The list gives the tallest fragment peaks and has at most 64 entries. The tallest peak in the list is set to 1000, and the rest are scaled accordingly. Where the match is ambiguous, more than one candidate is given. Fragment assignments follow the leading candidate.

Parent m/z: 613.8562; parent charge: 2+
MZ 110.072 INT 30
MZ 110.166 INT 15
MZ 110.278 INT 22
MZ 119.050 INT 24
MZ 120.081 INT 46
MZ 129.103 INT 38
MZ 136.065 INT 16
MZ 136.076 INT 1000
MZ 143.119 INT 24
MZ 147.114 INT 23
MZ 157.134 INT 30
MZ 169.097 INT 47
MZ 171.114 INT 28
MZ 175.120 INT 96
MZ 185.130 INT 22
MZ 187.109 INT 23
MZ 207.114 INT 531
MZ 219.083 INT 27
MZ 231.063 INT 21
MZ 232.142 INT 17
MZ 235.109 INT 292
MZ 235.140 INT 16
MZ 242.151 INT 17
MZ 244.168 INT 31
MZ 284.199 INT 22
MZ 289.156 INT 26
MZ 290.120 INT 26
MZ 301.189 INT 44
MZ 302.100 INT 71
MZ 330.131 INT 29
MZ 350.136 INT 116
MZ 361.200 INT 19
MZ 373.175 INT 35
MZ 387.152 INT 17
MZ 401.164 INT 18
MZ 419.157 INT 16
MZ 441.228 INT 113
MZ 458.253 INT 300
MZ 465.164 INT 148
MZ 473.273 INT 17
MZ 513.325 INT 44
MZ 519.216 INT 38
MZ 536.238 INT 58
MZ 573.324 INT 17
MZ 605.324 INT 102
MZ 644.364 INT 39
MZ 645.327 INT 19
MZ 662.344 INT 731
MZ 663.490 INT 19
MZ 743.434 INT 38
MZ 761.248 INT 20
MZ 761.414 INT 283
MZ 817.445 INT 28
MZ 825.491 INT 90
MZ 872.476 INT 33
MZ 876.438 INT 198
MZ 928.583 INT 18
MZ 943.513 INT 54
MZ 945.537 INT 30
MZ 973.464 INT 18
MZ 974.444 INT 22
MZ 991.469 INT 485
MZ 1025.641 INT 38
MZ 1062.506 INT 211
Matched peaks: 147.114 (y(1)); 244.168 (y(2)); 573.324 (y(5)); 644.364 (y(6)); 743.434 (y(7)); 872.476 (y(8)); 943.513 (y(9)); 171.114 (b(2)); 284.199 (b(3)); 129.103 (y(1)-H2O); 143.119 (a(2))
Peptide matches:
#1 LGLAEVASELPK: 0.90
Monoisotopic mass: 1225.6918 Da
Share of listed intensity explained: 6%
Bonds covered: 8 of 11
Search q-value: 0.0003
From protein: High-affinity branched-chain amino acid ABC transporter ATP-binding protein LivG (livG, A0A4P6HN27)
Likely interfering peptide: YADDVGFPWR (2+), giving 175.120 (y(1)); 235.109 (b(2)); 350.136 (b(3)); 361.200 (y(2)); 458.253 (y(3)); 465.164 (b(4)); 605.324 (y(4)); 662.344 (y(5)); 761.414 (y(6)); 876.438 (y(7)); 991.469 (y(8)); 1062.506 (y(9))

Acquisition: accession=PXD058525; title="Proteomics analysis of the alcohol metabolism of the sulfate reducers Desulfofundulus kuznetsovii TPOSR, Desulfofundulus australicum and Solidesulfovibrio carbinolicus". Conditions of this sample: material: cells; genotype: wild type; treatment: electron donor: methanol; dose: 20 mM; medium: sulfate basal medium with cobalt and vitamin B12; time: mid-exponential phase. Cleavage enzyme: trypsin. Instrument used: Orbitrap Exploris 480. Fragmentation used: HCD.